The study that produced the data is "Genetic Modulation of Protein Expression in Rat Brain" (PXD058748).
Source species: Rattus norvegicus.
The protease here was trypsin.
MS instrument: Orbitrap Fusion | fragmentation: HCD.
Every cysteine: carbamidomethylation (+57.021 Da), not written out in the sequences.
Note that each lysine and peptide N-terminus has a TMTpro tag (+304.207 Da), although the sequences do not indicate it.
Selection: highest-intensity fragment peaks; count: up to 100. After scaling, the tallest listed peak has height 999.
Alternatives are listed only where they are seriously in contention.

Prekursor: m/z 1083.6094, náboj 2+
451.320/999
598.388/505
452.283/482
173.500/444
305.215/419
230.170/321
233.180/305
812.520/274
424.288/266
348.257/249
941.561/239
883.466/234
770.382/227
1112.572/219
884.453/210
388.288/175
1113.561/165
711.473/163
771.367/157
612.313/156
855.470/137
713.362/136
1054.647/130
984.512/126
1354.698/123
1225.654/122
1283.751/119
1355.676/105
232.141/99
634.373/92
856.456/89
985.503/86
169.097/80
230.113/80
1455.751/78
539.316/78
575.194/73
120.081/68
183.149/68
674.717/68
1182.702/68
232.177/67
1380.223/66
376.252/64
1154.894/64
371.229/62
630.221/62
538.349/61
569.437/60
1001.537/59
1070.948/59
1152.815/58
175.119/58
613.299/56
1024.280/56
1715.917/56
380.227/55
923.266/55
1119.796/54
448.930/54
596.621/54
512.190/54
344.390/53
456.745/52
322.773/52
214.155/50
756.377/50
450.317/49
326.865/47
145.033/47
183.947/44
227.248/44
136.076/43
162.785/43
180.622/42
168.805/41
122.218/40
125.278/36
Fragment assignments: 451.32 = y1+ +K, 598.39 = y2+ +F, 711.47 = y3+ +L, 812.52 = y4+ +T, 941.56 = y5+ +E, 1054.65 = y6+ +I, 1182.70 = y7+ +Q, 1283.75 = y8+ +T, 452.28 = b1+ +F, 612.31 = b2+ +C, 713.36 = b3+ +T, 770.38 = b4+ +G, 883.47 = b5+ +L, 984.51 = b6+ +T, 1112.57 = b7+ +Q, 1225.65 = b8+ +I, 1354.70 = b9+ +E, 1455.75 = b10+ +T, 424.29 = a1+, 855.47 = a5+, 230.11 = int(TQ), 120.08 = imm F, 305.22 = cleaved tag
Top hit: FCTGLTQIETLFK (secure)
PTMs: only the fixed ones | Chemical formula: C87[13C]14H162N18[15N]4O27S | Monoisotopic mass: 2165.2052 Da | Precursor mass error: -0.4 ppm | Intensity explained: 53% | Cleavages seen: 12 of 12 | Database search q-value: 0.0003 | Source protein: Creatine kinase B-type (Ckb, P07335) | Location: 253-265 | Neutral mass: 2165.204 Da | Residues whose order the peaks leave open: none